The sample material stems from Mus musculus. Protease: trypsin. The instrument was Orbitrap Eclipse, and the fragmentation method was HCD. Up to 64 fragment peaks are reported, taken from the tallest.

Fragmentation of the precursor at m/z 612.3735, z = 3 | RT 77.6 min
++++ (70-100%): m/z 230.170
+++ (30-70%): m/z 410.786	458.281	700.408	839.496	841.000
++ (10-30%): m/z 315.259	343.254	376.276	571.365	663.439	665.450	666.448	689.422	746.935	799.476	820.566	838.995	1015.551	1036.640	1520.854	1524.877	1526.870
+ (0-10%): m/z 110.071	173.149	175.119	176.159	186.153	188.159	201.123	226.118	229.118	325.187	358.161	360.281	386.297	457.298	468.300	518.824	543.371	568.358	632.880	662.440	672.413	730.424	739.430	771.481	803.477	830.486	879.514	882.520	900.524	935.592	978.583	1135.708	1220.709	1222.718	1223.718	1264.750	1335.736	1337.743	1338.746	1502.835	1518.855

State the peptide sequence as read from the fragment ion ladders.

Precursor at m/z 612.3735 and 3+, hence neutral mass 1834.099 Da.

Take water plus a proton (19.018) as the start and read the y series from the C-terminus:
y1 376.276: +357.258 = K(+229.16)
y3 820.566: +444.290 = a gap consistent with K(+229.16) + S
y4 935.592: +115.026 = D
y5 1036.640: +101.048 = T
y6 1135.708: +99.068 = V
y7 1264.750: +129.042 = E
Spacing between the final y ion and MH+: 570.36 = an unassigned stretch

With a proton (1.007) as the starting point, the b ladder from the N-terminus reads:
b1 343.254: +342.247 = L/I with the terminal +229.16
b2 458.281: +115.027 = D
b3 571.365: +113.084 = L/I
b4 700.408: +129.043 = E
b5 799.476: +99.068 = V
b6 900.524: +101.048 = T
b7 1015.551: +115.027 = D
Interval from the last b ion to the full peptide (MH+ less H2O): 801.54 = an unassigned stretch

Together the steps give [+229.1629]-LDLEVTD[444.290 Da]K[+229.1629], with each open stretch written as its mass. I and L are not distinguished.

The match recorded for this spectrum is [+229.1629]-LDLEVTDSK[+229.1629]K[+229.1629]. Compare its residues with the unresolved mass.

The gap of 444.290 is SK[+229.1629], calculated 444.290.
Calculated mass 1834.102 Da; observed 1834.099 Da.

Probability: 99%
Peak identities:
mz,ion
201.123,internal-VT
229.118,internal-DL
230.170,whole tag
315.259,a1
343.254,b1
358.161,internal-DLE
376.276,y1
410.786,y3^2+
458.281,b2
468.300,y4^2+
518.824,y5^2+
543.371,a3
568.358,y6^2+
571.365,b3
632.880,y7^2+
672.413,a4
689.422,y8^2+
700.408,b4
730.424,b9^2+
746.935,y9^2+
771.481,a5
799.476,b5
820.566,y3
882.520,b6-H2O
900.524,b6
935.592,y4
1015.551,b7
1036.640,y5
1135.708,y6
1264.750,y7